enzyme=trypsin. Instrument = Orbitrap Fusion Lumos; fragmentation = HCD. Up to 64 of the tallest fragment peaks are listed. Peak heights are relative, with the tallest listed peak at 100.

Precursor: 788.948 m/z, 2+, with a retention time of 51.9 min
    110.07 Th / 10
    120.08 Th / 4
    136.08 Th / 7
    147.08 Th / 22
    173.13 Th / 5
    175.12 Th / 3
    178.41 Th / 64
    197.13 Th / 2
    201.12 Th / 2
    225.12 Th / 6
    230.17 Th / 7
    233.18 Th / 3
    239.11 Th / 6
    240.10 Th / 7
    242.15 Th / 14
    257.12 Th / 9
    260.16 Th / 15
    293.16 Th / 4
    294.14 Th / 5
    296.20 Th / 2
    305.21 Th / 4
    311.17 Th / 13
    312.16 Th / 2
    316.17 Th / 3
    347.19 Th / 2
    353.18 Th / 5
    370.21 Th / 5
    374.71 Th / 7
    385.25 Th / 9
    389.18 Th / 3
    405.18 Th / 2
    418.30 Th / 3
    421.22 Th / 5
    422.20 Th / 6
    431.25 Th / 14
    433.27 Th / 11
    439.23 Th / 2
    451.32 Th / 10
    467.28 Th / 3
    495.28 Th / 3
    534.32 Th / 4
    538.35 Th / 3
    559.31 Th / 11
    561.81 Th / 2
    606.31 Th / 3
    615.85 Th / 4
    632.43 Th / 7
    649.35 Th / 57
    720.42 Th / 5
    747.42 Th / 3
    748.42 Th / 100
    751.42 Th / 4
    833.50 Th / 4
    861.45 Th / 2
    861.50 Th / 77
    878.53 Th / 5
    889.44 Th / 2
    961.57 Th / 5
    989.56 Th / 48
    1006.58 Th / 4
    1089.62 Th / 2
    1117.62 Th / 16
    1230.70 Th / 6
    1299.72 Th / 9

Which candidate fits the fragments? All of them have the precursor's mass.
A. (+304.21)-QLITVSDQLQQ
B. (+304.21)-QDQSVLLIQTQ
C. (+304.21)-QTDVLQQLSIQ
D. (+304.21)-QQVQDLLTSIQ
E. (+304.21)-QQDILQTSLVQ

C
Ion types: b and y; matched: 2 for A, 2 for B, 11 for C, 5 for D and 2 for E.

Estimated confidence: firm
Assigned peaks:
748.42  b4
861.50  b5
649.35  b3
989.56  b6
147.08  y1
1117.62  b7
260.16  y2
242.15  y2-H2O
433.27  b1
1299.72  b9-H2O
257.12  internal QQ
1230.70  b8
173.13  internal LS-CO
370.21  internal LQQ
720.42  a4
961.57  a6
534.32  b2
305.21  cleaved tag
833.50  a5
201.12  internal LS
347.19  y3
1089.62  a7